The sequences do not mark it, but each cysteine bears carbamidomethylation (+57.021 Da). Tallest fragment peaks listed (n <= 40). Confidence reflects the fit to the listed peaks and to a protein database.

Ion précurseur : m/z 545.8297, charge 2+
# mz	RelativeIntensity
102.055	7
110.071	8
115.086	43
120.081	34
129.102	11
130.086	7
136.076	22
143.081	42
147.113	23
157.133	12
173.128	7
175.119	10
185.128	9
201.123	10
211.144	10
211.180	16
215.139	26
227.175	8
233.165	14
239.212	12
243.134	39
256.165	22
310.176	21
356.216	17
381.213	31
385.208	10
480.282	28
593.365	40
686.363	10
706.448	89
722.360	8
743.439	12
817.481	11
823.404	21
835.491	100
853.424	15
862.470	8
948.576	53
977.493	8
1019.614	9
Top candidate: AALELLVAYK
Confidence in the match: 99%
Elemental formula: C52H87N11O14
Theoretical neutral mass: 1089.6434 Da
Explained intensity: 77%
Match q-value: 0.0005
Order taken from the database: none
Marked peaks:
immonium E: 102.055
a2: 115.086
y1-H2O: 129.102
y1-NH3: 130.086
immonium Y: 136.076
b2: 143.081
y1: 147.113
int. AL-CO: 157.133
int. AL: 185.128
int. LE-CO: 215.139
int. LL: 227.175
int. LE: 243.134
b3: 256.165
y2: 310.176
int. LEL: 356.216
y3: 381.213
b4: 385.208
y4: 480.282
y5: 593.365
y6: 706.448
y7-H2O: 817.481
y7: 835.491
y8: 948.576
y9: 1019.614

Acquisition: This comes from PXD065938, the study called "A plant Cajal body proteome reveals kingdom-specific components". Species: Nicotiana benthamiana. Sample conditions: material: leaf nuclear fractions and isolated Cajal bodies; extract: fluorescence-activated sorted nuclei and particles, crosslink reversed; method: label-free, Orbitrap Exploris 480, top20 HCD; pooled peak list. Peptides were produced with trypsin as the protease. Where isotope peaks gave a fragment's charge, it was converted to its singly charged m/z.